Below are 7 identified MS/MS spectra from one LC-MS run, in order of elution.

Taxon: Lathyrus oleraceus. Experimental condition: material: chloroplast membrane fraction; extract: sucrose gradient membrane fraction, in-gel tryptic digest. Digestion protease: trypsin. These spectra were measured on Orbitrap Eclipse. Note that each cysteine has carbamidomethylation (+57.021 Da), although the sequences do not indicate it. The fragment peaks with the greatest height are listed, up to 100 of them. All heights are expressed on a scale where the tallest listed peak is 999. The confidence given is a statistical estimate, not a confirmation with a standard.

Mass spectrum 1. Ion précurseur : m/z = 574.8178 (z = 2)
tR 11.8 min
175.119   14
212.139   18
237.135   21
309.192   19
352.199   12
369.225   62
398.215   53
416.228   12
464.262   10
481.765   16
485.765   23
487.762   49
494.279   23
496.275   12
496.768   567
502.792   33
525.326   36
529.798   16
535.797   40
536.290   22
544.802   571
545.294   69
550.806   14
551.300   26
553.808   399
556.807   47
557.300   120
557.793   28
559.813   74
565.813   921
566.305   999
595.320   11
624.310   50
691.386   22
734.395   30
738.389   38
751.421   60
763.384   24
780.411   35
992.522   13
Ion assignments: 175.119 = y1 +R, 369.225 = y3 +PP, 525.326 = y4 +R, 751.421 = y6 +PE, 502.792 = y8^2+ +PR, 398.215 = b4, 624.310 = b6 +PE, 780.411 = b7 +R, 487.762 = b9^2+ +PP, 352.199 = y3-17, 734.395 = y6-17, 494.279 = y8-17^2+, 763.384 = b7-17, 565.813 = precursor-18^2+, 566.305 = precursor-17^2+
Proposed peptide: GSPRPERPPR
ID confidence: almost certain, 99%
Stretches of unproven order: G1-S2, P3-R4, P5-E6

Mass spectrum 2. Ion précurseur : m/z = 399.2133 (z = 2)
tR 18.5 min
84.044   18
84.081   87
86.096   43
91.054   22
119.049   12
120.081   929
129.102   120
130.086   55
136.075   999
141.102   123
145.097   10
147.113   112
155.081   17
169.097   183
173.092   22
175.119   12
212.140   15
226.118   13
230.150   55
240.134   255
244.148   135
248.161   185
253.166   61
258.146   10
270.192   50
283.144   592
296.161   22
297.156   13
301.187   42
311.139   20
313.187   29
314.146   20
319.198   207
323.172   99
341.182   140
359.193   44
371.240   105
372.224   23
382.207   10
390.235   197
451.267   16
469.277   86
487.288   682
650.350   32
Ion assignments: 147.113 = y1 +K, 248.161 = y2 +T, 319.198 = y3 +A, 390.235 = y4 +A, 487.288 = y5 +P, 244.148 = y5^2+, 650.350 = y6 +Y, 311.139 = b2 +FY, 129.102 = y1-18, 130.086 = y1-17, 230.150 = y2-18, 301.187 = y3-18, 372.224 = y4-18, 469.277 = y5-18, 283.144 = a2, 141.102 = int(PA-28), 145.097 = int(AT-28), 155.081 = int(AT-18), 169.097 = int(PA), 173.092 = int(AT), 240.134 = int(PAA), 341.182 = int(PAAT), 84.081 = imm. K-17, 120.081 = imm. F, 136.075 = imm. Y
Proposed peptide: FYPAATK
ID confidence: almost certain, 99%
Stretches of unproven order: none

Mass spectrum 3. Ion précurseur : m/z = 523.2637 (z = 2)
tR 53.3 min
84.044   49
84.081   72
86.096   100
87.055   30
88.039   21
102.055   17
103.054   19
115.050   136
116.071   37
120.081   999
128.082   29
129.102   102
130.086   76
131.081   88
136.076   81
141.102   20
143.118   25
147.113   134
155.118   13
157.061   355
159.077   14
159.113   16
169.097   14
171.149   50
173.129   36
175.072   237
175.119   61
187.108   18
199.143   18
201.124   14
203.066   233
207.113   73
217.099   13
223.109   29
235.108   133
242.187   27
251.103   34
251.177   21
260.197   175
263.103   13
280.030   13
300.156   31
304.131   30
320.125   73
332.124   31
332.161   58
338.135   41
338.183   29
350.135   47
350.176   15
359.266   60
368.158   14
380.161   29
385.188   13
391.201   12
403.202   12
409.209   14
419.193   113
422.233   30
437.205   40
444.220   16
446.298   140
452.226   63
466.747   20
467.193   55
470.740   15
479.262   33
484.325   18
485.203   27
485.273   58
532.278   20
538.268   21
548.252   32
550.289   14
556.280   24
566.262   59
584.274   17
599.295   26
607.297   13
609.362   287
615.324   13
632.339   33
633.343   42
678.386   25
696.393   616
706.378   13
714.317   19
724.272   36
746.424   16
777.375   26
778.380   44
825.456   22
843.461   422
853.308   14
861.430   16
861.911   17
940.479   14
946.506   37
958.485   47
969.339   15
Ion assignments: 147.113 = y1 +K, 260.197 = y2 +I, 359.266 = y3 +V, 446.298 = y4 +S, 609.362 = y5 +Y, 696.393 = y6 +S, 843.461 = y7 +F, 422.233 = y7^2+, 958.485 = y8 +D, 203.066 = b2 +SD, 350.135 = b3 +F, 129.102 = y1-18, 130.086 = y1-17, 242.187 = y2-18, 678.386 = y6-18, 825.456 = y7-18, 940.479 = y8-18, 470.740 = y8-18^2+, 332.124 = b3-18, 175.072 = a2, 159.113 = int(SV-28), 169.097 = int(SV-18), 187.108 = int(SV), 207.113 = int(FS-28), 217.099 = int(FS-18), 223.109 = int(SY-28), 235.108 = int(FS), 251.103 = int(SY), 263.103 = int(DF), 320.125 = int(SYS-18), 338.135 = int(SYS), 437.205 = int(SYSV), 485.203 = int(FSYS), 84.081 = imm. K-17, 86.096 = imm. L/I, 88.039 = imm. D, 120.081 = imm. F, 136.076 = imm. Y
Proposed peptide: SDFSYSVIK
ID confidence: almost certain, 99%
Stretches of unproven order: none

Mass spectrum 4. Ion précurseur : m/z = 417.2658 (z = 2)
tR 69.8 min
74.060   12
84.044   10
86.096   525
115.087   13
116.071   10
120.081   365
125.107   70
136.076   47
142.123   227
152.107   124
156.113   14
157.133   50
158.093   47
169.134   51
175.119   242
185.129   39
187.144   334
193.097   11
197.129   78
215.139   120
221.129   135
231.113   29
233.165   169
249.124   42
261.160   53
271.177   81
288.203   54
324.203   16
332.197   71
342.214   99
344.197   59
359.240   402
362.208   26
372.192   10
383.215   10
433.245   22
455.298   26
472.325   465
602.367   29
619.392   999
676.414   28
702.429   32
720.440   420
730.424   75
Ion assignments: 175.119 = y1 +R, 288.203 = y2 +L, 359.240 = y3 +A, 472.325 = y4 +I, 619.392 = y5 +F, 720.440 = y6 +T, 215.139 = b2 +LT, 362.208 = b3 +F, 158.093 = y1-17, 271.177 = y2-17, 342.214 = y3-17, 455.298 = y4-17, 602.367 = y5-17, 702.429 = y6-18, 197.129 = b2-18, 344.197 = b3-18, 187.144 = a2, 157.133 = int(IA-28), 185.129 = int(IA), 221.129 = int(TF-28), 231.113 = int(TF-18), 233.165 = int(FI-28), 249.124 = int(TF), 261.160 = int(FI), 332.197 = int(FIA), 433.245 = int(TFIA), 74.060 = imm. T, 86.096 = imm. L/I, 120.081 = imm. F
Proposed peptide: LTFIALR
ID confidence: almost certain, 99%
Stretches of unproven order: none

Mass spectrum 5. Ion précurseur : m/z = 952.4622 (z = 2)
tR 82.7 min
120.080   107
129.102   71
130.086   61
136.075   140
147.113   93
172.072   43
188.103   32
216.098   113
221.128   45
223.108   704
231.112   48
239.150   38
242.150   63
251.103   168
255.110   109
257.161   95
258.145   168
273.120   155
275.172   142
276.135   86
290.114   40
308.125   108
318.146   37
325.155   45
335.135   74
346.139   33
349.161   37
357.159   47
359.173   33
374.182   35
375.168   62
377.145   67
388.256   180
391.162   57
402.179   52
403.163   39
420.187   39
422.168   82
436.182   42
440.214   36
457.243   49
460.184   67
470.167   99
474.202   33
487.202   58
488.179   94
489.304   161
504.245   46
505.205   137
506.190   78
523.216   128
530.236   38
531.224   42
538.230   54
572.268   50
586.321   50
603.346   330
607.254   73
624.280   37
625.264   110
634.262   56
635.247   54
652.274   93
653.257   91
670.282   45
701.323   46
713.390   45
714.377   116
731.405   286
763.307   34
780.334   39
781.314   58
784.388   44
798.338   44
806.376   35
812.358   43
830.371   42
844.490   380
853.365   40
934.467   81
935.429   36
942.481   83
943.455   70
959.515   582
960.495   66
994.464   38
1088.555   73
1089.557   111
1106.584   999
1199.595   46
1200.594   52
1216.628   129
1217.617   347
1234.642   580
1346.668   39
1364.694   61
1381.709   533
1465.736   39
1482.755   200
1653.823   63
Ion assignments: 147.113 = y1 +K, 275.172 = y2 +Q, 388.256 = y3 +L, 489.304 = y4 +T, 603.346 = y5 +N, 731.405 = y6 +Q, 844.490 = y7 +L, 959.515 = y8 +D, 1106.584 = y9 +F, 1234.642 = y10 +Q, 1381.709 = y11 +F, 1482.755 = y12 +T, 1653.823 = y14 +GN, 251.103 = b2 +SY, 308.125 = b3 +G, 422.168 = b4 +N, 523.216 = b5 +T, 670.282 = b6 +F, 798.338 = b7 +Q, 129.102 = y1-18, 130.086 = y1-17, 257.161 = y2-18, 258.145 = y2-17, 586.321 = y5-17, 713.390 = y6-18, 714.377 = y6-17, 942.481 = y8-17, 1089.557 = y9-17, 1216.628 = y10-18, 1217.617 = y10-17, 1364.694 = y11-17, 1465.736 = y12-17, 290.114 = b3-18, 505.205 = b5-18, 506.190 = b5-17, 652.274 = b6-18, 653.257 = b6-17, 780.334 = b7-18, 781.314 = b7-17, 223.108 = a2, 943.455 = precursor-18^2+, 172.072 = int(GN), 188.103 = int(NT-28), 216.098 = int(NT), 242.150 = int(LQ), 255.110 = int(GNT-18), 273.120 = int(GNT), 276.135 = int(FQ), 335.135 = int(YGN), 391.162 = int(QFD), 420.187 = int(GNTF), 436.182 = int(YGNT), 457.243 = int(LQNT), 504.245 = int(QFDL), 538.230 = int(FQFD), 120.080 = imm. F, 136.075 = imm. Y
Proposed peptide: SYGNTFQFDLQNTLQK
ID confidence: almost certain, 99%
Stretches of unproven order: S1-Y2

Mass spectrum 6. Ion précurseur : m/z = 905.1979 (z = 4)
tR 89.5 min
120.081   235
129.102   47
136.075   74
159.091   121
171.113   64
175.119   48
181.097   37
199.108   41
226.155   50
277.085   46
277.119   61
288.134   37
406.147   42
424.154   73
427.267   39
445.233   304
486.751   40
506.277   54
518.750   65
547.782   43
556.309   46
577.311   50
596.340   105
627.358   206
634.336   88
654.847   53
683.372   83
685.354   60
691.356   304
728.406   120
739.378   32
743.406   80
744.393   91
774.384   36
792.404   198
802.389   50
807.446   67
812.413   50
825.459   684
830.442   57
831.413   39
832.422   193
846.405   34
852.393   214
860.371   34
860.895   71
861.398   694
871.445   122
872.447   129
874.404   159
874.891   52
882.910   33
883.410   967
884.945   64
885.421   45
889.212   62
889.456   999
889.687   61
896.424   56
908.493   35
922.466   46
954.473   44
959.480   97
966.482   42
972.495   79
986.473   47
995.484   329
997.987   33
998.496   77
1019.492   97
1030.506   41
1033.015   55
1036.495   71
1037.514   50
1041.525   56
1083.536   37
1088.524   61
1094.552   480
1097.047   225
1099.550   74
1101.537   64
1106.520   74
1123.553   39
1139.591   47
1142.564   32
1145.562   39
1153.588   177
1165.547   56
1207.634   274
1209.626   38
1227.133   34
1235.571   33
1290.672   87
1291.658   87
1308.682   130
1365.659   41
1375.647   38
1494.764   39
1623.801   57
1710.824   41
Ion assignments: 175.119 = y1 +R, 506.277 = y4 +AIM[Oxidation], 577.311 = y5 +A, 634.336 = y6 +G, 691.356 = y7 +G, 792.404 = y8 +T, 889.456 = y9 +P, 445.233 = y9^2+, 1036.495 = y10 +M[Oxidation], 518.750 = y10^2+, 1165.547 = y11 +E, 954.473 = y17^2+, 997.987 = y18^2+ +S, 427.267 = b4, 556.309 = b5 +E, 685.354 = b6 +E, 832.422 = b7 +F, 995.484 = b8 +Y, 1094.552 = b9 +V, 547.782 = b9^2+, 1207.634 = b10 +I, 1308.682 = b11 +T, 654.847 = b11^2+, 1494.764 = b12 +W, 1623.801 = b13 +E, 812.413 = b13^2+, 1710.824 = b14 +S, 1033.015 = b17^2+ +PKE, 1097.047 = b18^2+ +Q, 1153.588 = b19^2+ +I, 1227.133 = b20^2+ +F, 1291.658 = b21^2+ +E, 1099.550 = b29^3+, 627.358 = y7-64, 728.406 = y8-64, 774.384 = y8-18, 825.459 = y9-64, 871.445 = y9-18, 972.495 = y10-64, 486.751 = y10-64^2+, 1101.537 = y11-64, 1290.672 = b11-18, 739.378 = b12-17^2+, 959.480 = b16-18^2+, 1088.524 = b18-17^2+, 171.113 = int(PT-28), 181.097 = int(PT-18), 199.108 = int(PT), 226.155 = int(PK), 277.085 = int(EM[Oxidation]), 277.119 = int(EF), 288.134 = int(TW), 424.154 = int(FEM[Oxidation]), 596.340 = int(PKEQI), 743.406 = int(PKEQIF), 120.081 = imm. F, 136.075 = imm. Y, 159.091 = imm. W, 872.447 = y9-18 M+1, 998.496 = y18^2+ M+1
Proposed peptide: KAQVEEFYVITWESPKEQIFEM[Oxidation]PTGGAAIM[Oxidation]R
ID confidence: almost certain, 99%
Stretches of unproven order: K1-V4, P15-E17, A28-I29

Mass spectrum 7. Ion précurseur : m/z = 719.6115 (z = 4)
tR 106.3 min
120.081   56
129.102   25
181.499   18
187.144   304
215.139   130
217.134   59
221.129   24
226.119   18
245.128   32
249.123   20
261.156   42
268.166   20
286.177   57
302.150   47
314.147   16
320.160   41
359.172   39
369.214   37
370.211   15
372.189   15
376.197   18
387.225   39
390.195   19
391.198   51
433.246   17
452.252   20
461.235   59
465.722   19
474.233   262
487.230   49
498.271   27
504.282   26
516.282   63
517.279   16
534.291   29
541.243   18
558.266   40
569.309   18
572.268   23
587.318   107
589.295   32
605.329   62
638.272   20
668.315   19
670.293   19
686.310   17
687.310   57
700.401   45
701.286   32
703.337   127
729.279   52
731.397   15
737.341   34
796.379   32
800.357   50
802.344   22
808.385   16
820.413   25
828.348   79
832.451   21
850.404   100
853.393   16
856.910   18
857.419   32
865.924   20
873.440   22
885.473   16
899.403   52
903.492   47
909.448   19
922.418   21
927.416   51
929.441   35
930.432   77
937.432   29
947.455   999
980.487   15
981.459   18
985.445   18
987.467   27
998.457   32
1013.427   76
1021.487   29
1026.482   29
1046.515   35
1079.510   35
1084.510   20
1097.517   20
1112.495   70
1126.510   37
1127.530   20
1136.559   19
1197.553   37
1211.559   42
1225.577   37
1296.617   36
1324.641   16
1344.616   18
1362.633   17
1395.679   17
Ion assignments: 261.156 = y2 +NK, 390.195 = y3 +E, 461.235 = y4 +A, 589.295 = y5 +Q, 703.337 = y6 +N, 850.404 = y7 +F, 947.455 = y8 +P, 474.233 = y8^2+, 1046.515 = y9 +V, 1362.633 = y12 +GCV, 857.419 = y15^2+ +THL, 937.432 = y16^2+ +C, 1079.510 = y19^2+ +NAV, 215.139 = b2 +TL, 286.177 = b3 +A, 387.225 = b4 +T, 534.291 = b5 +F, 605.329 = b6 +A, 832.451 = b8 +IN, 903.492 = b9 +A, 865.924 = b16^2+, 129.102 = y1-18, 372.189 = y3-18, 572.268 = y5-17, 686.310 = y6-17, 929.441 = y8-18, 930.432 = y8-17, 465.722 = y8-17^2+, 1344.616 = y12-18, 1127.530 = y20-17^2+, 268.166 = b3-18, 369.214 = b4-18, 516.282 = b5-18, 587.318 = b6-18, 700.401 = b7-18, 885.473 = b9-18, 856.910 = b16-18^2+, 187.144 = a2, 217.134 = int(PF-28), 221.129 = int(TF-28), 245.128 = int(PF), 249.123 = int(TF), 302.150 = int(ATF-18), 314.147 = int(NQA), 320.160 = int(ATF), 359.172 = int(CVV), 391.198 = int(ATFA), 433.246 = int(LATF), 487.230 = int(PFNQ), 558.266 = int(PFNQA), 687.310 = int(PFNQAE), 120.081 = imm. F
Proposed peptide: TLATFAINAVCTHLGCVVPFNQAENK
ID confidence: almost certain, 99%
Stretches of unproven order: T1-L2, T12-L14, G15-C16, N25-K26